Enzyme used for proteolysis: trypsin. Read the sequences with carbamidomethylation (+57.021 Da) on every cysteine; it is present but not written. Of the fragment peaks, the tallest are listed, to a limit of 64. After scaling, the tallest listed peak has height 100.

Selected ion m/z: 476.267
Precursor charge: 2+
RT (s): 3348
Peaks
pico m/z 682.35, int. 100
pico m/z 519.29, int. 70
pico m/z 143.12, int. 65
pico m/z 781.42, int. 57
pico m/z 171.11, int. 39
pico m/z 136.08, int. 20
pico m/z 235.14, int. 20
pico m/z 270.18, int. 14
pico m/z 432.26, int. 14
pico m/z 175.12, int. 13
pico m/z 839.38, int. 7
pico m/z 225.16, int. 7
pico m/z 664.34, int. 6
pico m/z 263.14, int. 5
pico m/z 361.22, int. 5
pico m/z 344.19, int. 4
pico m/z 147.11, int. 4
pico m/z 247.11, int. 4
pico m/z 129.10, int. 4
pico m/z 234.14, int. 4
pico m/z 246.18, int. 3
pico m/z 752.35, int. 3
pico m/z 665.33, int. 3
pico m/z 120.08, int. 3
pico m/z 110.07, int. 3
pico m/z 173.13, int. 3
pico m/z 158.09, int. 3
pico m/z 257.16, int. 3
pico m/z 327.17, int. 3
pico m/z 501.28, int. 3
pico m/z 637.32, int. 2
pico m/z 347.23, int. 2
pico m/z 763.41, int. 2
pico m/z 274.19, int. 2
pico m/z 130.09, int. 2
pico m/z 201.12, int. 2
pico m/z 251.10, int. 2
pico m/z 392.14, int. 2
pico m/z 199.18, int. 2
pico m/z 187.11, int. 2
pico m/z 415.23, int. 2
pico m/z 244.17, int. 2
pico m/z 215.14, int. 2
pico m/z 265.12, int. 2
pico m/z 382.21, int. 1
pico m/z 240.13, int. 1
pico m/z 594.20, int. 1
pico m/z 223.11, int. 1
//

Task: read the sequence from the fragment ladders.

The precursor ion (m/z 476.267, charge 2+) has a neutral mass of 950.519 Da.

The y ladder begins at 19.018 (water plus a proton) and is read from the C-terminus:
y1 175.12: +156.10 = R
y2 274.19: +99.07 = V
y3 361.22: +87.03 = S
y4 432.26: +71.04 = A
y5 519.29: +87.03 = S
y6 682.35: +163.06 = Y
y7 781.42: +99.07 = V
Last y ion to MH+: 170.11 = a gap (could be A + V, or G + L/I, in either order)

From the N-terminus, the b series, with one proton (1.007) as its origin:
b2 171.11: +170.10 = a gap (could be A + V, or G + L/I, in either order)
b3 270.18: +99.07 = V

From these steps alone: <170.10>VYSASVR.

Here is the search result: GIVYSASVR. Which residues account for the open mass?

170.10: GI, 170.106 by calculation
Peptide mass: 950.519 Da (calculated).

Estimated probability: 99%
Fragment matches:
* 136.08 = Imm-Y
* 143.12 = a2
* 158.09 = y1-NH3
* 171.11 = b2
* 175.12 = y1
* 187.11 = int. SV
* 223.11 = int. YS-CO
* 235.14 = int. VY-CO
* 251.10 = int. YS
* 257.16 = y2-NH3
* 263.14 = int. VY
* 270.18 = b3
* 274.19 = y2
* 344.19 = y3-NH3
* 361.22 = y3
* 382.21 = y7-H2O++
* 415.23 = b4-H2O
* 432.26 = y4
* 501.28 = y5-H2O
* 519.29 = y5
* 664.34 = y6-H2O
* 665.33 = y6-NH3
* 682.35 = y6
* 763.41 = y7-H2O
* 781.42 = y7